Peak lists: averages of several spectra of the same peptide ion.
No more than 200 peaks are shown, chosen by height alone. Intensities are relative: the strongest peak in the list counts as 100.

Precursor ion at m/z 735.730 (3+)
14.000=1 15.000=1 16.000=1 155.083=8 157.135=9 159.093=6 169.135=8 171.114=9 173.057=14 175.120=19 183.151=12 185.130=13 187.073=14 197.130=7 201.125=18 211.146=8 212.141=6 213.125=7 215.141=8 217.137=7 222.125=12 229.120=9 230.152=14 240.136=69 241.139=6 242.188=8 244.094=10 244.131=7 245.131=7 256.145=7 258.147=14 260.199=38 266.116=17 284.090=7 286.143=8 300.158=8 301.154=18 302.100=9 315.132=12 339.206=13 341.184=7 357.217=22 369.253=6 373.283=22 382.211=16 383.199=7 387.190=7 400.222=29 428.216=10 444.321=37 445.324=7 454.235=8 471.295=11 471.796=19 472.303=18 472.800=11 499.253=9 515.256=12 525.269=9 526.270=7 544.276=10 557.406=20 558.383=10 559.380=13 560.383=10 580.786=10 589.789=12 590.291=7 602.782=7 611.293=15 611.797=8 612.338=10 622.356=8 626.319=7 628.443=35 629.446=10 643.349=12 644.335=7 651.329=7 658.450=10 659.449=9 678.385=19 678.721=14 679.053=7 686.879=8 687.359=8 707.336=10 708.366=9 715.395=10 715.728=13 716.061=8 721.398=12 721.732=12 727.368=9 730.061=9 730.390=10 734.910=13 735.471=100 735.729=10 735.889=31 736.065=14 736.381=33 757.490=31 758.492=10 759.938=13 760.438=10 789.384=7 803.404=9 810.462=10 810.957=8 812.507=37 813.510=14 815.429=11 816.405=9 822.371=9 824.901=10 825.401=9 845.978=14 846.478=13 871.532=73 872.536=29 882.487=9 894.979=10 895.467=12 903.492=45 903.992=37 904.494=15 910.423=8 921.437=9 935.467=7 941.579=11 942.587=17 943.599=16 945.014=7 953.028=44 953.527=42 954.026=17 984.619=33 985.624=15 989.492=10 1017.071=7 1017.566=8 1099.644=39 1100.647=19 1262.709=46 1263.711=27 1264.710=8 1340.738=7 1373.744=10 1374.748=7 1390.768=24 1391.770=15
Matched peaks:
y2 260.199
y3 373.283
y4 444.321
y5 557.406
y6 628.443
y7 757.490
y8 871.532
y9 984.619
y10 1099.644
y11 1262.709
y12 1390.768
y13^2 759.938
y14^2 810.462
y15^2 845.978
y16^2 903.492
y17^2 953.028
y18^2 1017.071
y18^3 678.385
b1 173.057
b2 301.154
b3 400.222
b7 815.429
b10^2 611.293
b13^2 789.384
b14^2 824.901
y2-18 242.188
y12-17 1373.744
y12-18^2 686.879
y16-17^2 894.979
b3-18 382.211
b3-17 383.199
b10-17^2 602.782
parent-17^3 730.061
parent^3 735.729
int AI-28 157.135
int AI 185.130
int DA 187.073
int DI-28 201.125
int TK-18 212.141
int DI 229.120
int TK 230.152
int NE 244.094
int VDA 286.143
int NEA 315.132
int AIAL 369.253
int VDAT 387.190
int INEA 428.216
y4 13C 445.324
b10^2 13C 611.797
y6 13C 629.446
y18^3 13C 678.721
y18^3 13C2 679.053
parent-17^3 13C 730.390
parent^3 13C 736.065
y7 13C 758.492
y13^2 13C 760.438
y14^2 13C 810.957
b14^2 13C 825.401
y15^2 13C 846.478
y8 13C 872.536
y16-17^2 13C 895.467
y16^2 13C 903.992
y16^2 13C2 904.494
y17^2 13C 953.527
y17^2 13C2 954.026
y9 13C 985.624
y18^2 13C 1017.566
y10 13C 1100.647
y11 13C 1263.711
y11 13C2 1264.710
y12-17 13C 1374.748
y12 13C 1391.770
Call: (+43.01)-EKVDATKQYDINEAIALLK
Assignment confidence: 40%
Lower-ranked matches: EKVDATK(+43.01)QYDINEAIALLK (35%); EK(+43.01)VDATKQYDINEAIALLK (25%)
Organism: Escherichia coli

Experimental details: Source species: Escherichia coli. The data were collected using HCD fragmentation.